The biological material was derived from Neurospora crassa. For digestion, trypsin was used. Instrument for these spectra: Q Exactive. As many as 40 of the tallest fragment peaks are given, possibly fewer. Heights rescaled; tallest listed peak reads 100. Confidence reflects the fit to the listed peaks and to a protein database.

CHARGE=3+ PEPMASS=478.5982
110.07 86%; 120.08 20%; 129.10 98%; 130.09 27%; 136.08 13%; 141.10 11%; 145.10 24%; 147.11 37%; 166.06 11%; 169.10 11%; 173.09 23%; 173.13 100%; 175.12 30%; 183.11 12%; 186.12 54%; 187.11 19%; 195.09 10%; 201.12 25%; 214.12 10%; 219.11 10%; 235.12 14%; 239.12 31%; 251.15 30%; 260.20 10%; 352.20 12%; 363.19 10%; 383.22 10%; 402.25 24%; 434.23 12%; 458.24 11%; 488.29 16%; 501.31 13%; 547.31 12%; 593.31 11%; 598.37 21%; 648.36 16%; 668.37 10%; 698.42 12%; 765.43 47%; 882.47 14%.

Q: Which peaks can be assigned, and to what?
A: 147.11 y1 | 363.19 y3 | 434.23 y4 | 547.31 y5 | 648.36 y6 | 882.47 y8 | 201.12 b2 | 129.10 y1-H2O | 130.09 y1-NH3 | 173.09 y3-H2O++ | 183.11 b2-H2O | 173.13 a2 | 352.20 internal-IHT | 110.07 imm H

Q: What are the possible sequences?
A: SLIHTPHTLASEK
Confidence: firm, 99%
Other possibilities: none

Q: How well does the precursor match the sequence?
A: Compared with the calculated m/z (478.5964), the error amounts to +3.7 ppm.

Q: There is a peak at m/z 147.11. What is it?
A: m/z 147.11 is due to y1, that is, the last residue (K), charge 1+.

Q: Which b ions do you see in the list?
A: b2.

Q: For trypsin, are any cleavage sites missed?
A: None present.